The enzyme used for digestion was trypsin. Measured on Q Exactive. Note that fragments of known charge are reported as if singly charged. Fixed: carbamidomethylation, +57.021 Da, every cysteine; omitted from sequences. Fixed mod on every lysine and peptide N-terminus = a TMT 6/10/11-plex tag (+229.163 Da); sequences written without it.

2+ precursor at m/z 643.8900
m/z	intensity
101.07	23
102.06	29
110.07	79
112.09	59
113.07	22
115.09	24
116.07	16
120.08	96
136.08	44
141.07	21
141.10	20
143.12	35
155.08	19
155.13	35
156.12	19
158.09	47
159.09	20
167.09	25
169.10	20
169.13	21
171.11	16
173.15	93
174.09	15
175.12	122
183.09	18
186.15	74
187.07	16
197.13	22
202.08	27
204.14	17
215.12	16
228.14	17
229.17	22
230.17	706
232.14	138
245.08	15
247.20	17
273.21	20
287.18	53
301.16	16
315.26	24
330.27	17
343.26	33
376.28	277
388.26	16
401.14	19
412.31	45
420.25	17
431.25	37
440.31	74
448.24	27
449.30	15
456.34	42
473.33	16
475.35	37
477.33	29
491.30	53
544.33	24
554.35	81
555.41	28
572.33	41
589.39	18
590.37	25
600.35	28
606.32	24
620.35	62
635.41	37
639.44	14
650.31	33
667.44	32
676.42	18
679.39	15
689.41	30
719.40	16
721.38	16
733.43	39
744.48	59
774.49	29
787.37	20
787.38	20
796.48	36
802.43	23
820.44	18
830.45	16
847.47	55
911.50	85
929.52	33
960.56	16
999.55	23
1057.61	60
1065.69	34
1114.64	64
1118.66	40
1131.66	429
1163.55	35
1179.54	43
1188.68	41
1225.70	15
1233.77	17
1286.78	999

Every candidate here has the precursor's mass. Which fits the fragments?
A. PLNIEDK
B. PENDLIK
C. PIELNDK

Option A. For the b and y ions, the match counts are 11 for A, 3 for B and 7 for C.

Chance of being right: 0.99
Peak annotations:
  102.06 immonium E
  230.17 cleaved tag
  376.28 y1
  412.31 a2
  440.31 b2
  491.30 y2
  554.35 b3
  620.35 y3
  639.44 a4
  667.44 b4
  733.43 y4
  796.48 b5
  830.45 y5-NH3
  847.47 y5
  911.50 b6
  960.56 y6
  1286.78 p